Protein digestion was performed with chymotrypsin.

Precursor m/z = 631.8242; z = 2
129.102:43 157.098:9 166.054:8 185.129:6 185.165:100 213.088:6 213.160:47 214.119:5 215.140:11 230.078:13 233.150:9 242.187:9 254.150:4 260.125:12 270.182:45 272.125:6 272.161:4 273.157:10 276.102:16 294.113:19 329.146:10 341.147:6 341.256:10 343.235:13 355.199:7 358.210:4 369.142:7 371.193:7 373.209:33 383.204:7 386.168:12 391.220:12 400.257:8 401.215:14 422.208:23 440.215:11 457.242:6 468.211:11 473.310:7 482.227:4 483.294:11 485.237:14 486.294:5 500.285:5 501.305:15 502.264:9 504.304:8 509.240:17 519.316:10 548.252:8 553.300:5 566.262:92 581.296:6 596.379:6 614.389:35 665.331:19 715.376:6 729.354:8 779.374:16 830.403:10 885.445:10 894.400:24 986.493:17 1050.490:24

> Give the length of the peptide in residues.
Peptide length = 12 residues.

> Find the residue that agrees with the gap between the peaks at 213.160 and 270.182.
The difference is 57.022, which corresponds to glycine (G), residue mass 57.021.

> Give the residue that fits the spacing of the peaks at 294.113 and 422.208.
The difference is 128.095, which corresponds to lysine (K), residue mass 128.095.

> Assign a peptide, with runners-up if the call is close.
LVGVDNVGSKQM(ox)
Conf.: 0.99

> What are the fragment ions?
166.054 (y1) | 294.113 (y2) | 422.208 (y3) | 509.240 (y4) | 566.262 (y5) | 665.331 (y6) | 779.374 (y7) | 894.400 (y8) | 1050.490 (y10) | 213.160 (b2) | 270.182 (b3) | 276.102 (y2-H2O) | 358.210 (y3-CH4SO) | 502.264 (y5-CH4SO) | 548.252 (y5-H2O) | 715.376 (y7-CH4SO) | 830.403 (y8-CH4SO) | 986.493 (y10-CH4SO) | 581.296 (b6-NH3) | 185.165 (a2) | 242.187 (a3) | 129.102 (internal VG-CO) | 157.098 (internal VG) | 214.119 (internal NV) | 230.078 (internal DN) | 272.125 (internal GVD) | 273.157 (internal GSK) | 329.146 (internal VDN) | 371.193 (internal VGVD) | 386.168 (internal GVDN) | 401.215 (internal GSKQ)

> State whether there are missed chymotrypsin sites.
Yes: after L1 (1 in all).

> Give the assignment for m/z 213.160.
m/z 213.160 is identified as b2, representing the first 2 residues (LV), charge 1+.

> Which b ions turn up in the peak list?
b2 and b3.